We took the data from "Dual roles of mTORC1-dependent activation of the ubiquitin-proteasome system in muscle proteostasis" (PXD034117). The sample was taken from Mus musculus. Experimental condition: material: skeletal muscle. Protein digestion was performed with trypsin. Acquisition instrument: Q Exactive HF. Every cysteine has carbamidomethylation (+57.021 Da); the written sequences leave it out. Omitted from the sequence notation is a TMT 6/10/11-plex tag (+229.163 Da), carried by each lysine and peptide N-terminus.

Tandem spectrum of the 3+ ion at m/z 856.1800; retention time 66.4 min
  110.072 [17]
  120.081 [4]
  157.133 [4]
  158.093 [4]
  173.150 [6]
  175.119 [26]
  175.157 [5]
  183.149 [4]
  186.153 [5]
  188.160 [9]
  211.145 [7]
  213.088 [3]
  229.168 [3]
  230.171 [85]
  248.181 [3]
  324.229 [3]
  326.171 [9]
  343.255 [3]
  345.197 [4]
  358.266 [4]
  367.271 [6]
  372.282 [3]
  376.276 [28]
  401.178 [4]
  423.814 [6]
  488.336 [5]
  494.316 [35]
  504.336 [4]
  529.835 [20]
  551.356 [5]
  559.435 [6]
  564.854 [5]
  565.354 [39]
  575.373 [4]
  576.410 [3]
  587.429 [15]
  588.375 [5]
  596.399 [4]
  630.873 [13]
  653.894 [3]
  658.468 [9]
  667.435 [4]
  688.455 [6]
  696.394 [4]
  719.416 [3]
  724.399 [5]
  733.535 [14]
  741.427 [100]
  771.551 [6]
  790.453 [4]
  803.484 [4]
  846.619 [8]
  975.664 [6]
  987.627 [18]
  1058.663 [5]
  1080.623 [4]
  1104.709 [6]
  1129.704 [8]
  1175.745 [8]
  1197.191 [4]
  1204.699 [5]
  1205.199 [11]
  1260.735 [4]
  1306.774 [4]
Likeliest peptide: KAITDAAMMAEELKK, high
Molecular formula: C102[13C]16H204N22[15N]4O31S2
Theoretical neutral mass: 2565.5045 Da
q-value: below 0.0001
Residues the ladder does not order: T4-D5
Peak identities: y1 376.276, y2 733.535, y2^2 367.271, y3 846.619, y3^2 423.814, y4 975.664, y4^2 488.336, y5 1104.709, y6 1175.745, y6^2 588.375, y7 1306.774, y7^2 653.894, y8^2 719.416, y10^2 790.453, b1 587.429, b2 658.468, b3 771.551, b5 987.627, b5^2 494.316, b6 1058.663, b6^2 529.835, b7 1129.704, b7^2 565.354, b8 1260.735, b8^2 630.873, b9^2 696.394, y1-H2O 358.266, a1 559.435, intact tag 230.171